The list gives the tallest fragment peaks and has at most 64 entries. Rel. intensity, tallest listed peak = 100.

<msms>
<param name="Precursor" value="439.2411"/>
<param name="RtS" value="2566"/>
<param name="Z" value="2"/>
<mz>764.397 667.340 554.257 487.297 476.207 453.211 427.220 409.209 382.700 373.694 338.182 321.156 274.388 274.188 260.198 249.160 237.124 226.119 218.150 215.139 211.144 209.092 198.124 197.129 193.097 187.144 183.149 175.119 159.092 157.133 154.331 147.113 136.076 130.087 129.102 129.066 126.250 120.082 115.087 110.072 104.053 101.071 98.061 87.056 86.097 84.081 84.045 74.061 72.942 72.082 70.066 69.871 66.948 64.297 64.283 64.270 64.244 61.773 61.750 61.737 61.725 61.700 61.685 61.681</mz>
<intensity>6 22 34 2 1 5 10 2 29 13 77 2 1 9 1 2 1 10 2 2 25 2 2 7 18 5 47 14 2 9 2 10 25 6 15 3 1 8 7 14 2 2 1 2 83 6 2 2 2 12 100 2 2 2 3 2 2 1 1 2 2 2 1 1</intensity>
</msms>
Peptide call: LPLTDYR - 99%
Mods: none | Elemental formula: C40H64N10O12 | Calculated mass: 876.4705 Da | Mass error: -3.3 ppm | Explained intensity: 73% | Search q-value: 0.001 | Precursor neutral mass: 876.468 Da
Assigned peaks: Imm-P 70.066; Imm-L/I 86.097; y2 338.182; a2 183.149; y4 554.257; y6 2+ 382.700; Imm-Y 136.076; b2 211.144; y5 667.340; y1 175.119; y6-H2O 2+ 373.694; int(PLTD) 427.220; int(LT-H2O) 197.129; y6 764.397; y3 453.211; int(LT-CO) 187.144; Imm-T 74.061; int(LT) 215.139; y2-NH3 321.156

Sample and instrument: Sample organism: Drosophila melanogaster. Sample conditions: material: flight muscle. Proteins were cut into peptides with trypsin. Fragmentation: HCD; instrument: Q Exactive HF.